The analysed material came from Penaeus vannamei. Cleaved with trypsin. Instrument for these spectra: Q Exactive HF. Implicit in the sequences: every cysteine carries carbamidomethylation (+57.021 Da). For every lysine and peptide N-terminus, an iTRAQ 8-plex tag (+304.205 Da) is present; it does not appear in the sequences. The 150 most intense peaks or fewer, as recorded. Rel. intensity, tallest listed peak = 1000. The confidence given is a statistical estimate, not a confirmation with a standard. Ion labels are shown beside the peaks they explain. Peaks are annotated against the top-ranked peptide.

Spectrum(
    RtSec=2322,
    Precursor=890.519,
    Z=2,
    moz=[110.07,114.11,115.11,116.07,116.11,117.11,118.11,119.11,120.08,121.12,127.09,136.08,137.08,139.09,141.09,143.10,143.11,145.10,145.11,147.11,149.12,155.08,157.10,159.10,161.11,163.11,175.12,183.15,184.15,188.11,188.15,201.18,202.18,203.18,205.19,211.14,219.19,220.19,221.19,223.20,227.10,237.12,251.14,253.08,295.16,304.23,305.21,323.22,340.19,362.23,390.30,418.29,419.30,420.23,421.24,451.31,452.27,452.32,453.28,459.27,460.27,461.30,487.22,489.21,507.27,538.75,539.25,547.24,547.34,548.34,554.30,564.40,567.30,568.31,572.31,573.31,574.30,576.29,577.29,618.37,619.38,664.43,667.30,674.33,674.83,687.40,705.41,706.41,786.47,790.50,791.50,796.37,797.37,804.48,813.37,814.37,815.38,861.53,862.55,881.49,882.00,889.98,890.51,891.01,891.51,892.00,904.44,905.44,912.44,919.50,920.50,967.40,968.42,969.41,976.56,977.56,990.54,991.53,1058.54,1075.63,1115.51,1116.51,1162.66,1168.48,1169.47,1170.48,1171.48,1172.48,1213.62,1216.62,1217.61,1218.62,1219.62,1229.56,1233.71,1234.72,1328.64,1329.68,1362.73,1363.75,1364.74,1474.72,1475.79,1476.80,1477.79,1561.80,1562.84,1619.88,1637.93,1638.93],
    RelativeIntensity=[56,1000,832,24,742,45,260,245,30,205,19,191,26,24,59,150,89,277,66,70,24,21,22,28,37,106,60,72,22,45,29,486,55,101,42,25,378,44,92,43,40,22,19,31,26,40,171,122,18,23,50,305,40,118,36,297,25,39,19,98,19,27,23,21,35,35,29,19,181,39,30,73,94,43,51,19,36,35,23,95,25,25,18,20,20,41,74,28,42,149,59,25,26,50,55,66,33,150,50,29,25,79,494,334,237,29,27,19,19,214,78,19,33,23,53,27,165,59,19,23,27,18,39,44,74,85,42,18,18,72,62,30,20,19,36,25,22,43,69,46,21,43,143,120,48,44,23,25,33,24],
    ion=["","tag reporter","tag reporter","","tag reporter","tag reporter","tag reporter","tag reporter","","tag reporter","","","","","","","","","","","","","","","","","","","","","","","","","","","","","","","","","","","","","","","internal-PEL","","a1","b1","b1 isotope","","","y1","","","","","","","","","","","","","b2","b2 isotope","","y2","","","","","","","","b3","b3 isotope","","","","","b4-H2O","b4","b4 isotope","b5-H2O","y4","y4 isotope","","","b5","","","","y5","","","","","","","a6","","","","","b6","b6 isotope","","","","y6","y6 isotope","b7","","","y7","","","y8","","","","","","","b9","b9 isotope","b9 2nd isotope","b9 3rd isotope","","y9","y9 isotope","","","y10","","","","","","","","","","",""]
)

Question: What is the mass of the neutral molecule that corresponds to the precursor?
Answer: Subtract 1.00728 from the m/z and multiply the result by 2: 1779.023 Da.

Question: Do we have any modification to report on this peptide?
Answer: Nope.

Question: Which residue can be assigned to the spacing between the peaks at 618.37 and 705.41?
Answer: The gap comes to 87.04. The residue that fits is serine (S), residue mass 87.03.

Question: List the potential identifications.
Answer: IEASVDAPELK
Probability correct: 99%
Other contenders: none

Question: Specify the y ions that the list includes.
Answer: y1, y2, y4, y5, y6, y7, y8, y9 and y10.

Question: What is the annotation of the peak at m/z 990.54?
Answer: The peak at m/z 990.54 belongs to b7, i.e. the first 7 residues (IEASVDA), charge 1+.

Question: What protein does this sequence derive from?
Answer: Neuroblast differentiation-associated protein AHNAK (C7M84_008334, A0A423T9X4), residues 1392 to 1402; number of other genes with the same peptide: 2.

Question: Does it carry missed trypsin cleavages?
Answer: No, none.